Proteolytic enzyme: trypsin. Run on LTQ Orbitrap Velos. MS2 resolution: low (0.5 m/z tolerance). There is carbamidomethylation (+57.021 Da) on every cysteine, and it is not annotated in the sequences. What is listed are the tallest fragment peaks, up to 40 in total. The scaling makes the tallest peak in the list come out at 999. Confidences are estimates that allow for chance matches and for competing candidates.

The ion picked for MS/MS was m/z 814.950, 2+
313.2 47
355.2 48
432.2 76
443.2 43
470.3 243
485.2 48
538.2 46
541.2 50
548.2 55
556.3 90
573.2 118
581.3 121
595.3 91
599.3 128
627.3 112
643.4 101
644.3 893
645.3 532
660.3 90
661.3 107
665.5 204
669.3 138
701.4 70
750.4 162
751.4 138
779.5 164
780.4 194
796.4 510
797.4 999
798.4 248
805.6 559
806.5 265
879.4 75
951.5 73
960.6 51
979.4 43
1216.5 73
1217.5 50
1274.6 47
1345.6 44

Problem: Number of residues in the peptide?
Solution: Length: 15 residues.

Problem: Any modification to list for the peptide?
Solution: Yes, the peptide is modified: a heavy SILAC label on R7 and a heavy SILAC label on K15.

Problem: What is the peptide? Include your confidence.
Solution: WLIGGGR[+10.0083]EPQGLAEK[+8.0142] 0.99

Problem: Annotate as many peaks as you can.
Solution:
y3	355.2
b4	470.3
a6	556.3
b11^2	581.3
y13^2	665.5
y7 or b7	750.4
prec-18^2	805.6
y12	1216.5
y12 iso1	1217.5
b12	1274.6
b13	1345.6

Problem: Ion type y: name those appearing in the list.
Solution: y3, y12 and y13.